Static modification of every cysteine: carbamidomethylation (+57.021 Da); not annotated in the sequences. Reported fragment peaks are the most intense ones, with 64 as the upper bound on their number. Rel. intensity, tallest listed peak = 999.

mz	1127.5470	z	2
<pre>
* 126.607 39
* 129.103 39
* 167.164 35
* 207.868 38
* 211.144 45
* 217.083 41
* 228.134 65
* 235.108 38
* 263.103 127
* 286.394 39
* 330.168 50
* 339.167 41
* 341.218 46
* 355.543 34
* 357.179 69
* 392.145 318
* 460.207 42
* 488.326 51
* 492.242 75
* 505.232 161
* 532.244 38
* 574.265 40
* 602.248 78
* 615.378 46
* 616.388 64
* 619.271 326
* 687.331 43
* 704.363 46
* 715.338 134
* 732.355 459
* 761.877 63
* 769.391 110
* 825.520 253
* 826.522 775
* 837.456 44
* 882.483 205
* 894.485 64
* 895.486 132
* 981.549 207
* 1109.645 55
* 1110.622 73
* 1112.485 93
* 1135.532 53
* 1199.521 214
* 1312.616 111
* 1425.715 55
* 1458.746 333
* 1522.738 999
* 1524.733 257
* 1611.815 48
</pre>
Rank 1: DFELNIPIISSAM(ox)DTVTESR (prob. 0.50); DFELNIPILSSAM(ox)DTVTESR (prob. 0.50)
Measured neutral mass: 2253.079 Da
Peak assignments, taking the likeliest candidate:
492.242  y4
1112.485  y10
1199.521  y11
1312.616  y12
1522.738  y14
761.877  y14^2
263.103  b2
392.145  b3
505.232  b4
619.271  b5
732.355  b6
1458.746  y14-64
602.248  b5-17
715.338  b6-17
235.108  a2
704.363  a6
211.144  int(IP)
217.083  int(DT)
228.134  int(LN)
330.168  int(VTE)
339.167  int(ELN-18)
341.218  int(LNI)
357.179  int(ELN)

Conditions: Proteolysis was carried out with trypsin. The mass spectrometer used was Orbitrap Exploris 480, with HCD as the fragmentation method.